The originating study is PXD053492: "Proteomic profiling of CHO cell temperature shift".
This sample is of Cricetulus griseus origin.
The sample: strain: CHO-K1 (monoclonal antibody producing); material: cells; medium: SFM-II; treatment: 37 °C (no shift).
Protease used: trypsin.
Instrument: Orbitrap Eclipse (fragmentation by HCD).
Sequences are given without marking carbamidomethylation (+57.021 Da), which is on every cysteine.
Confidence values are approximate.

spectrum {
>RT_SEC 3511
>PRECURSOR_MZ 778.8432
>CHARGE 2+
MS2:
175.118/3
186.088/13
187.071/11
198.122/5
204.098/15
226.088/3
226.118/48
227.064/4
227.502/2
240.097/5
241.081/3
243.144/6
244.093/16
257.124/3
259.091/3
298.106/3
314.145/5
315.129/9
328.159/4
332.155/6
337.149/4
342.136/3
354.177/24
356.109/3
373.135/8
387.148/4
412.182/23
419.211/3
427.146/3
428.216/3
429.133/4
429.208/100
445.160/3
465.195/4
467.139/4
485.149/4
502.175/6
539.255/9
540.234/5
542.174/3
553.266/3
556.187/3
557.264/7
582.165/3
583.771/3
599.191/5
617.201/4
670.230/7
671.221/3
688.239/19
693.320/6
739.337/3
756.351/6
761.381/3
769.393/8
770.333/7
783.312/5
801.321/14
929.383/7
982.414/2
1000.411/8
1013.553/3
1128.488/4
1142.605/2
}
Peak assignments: 204.098 is y2 +QG, 332.155 is y3 +Q, 429.208 is y4 +P, 557.264 is y5 +Q, 756.351 is y7 +QA, 244.093 is b2 +DQ, 373.135 is b3 +E, 502.175 is b4 +E, 617.201 is b5 +D, 688.239 is b6 +A, 801.321 is b7 +L, 929.383 is b8 +Q, 1000.411 is b9 +A, 1128.488 is b10 +Q, 186.088 is y2-H2O, 187.071 is y2-NH3, 314.145 is y3-H2O, 315.129 is y3-NH3, 412.182 is y4-NH3, 540.234 is y5-NH3, 739.337 is y7-NH3, 227.064 is b2-NH3, 356.109 is b3-NH3, 485.149 is b4-NH3, 599.191 is b5-H2O, 670.230 is b6-H2O, 671.221 is b6-NH3, 783.312 is b7-H2O, 982.414 is b9-H2O, 770.333 is parent-NH3 2+, 198.122 is int. QP-CO, 226.118 is int. QP, 241.081 is int. EE-H2O, 257.124 is int. QQ, 259.091 is int. EE, 328.159 is int. QAQ, 354.177 is int. QPQ, 387.148 is int. QEE
Possible identities:
1. DQEEDALQAQPQQG (99%)
PTMs: none
Precursor mass error: -2.1 ppm
Intensity explained: 81%
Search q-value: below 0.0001
Organism: Cricetulus griseus
Observed mass: 1555.672 Da
Order taken from the database: D1-Q2, Q13-G14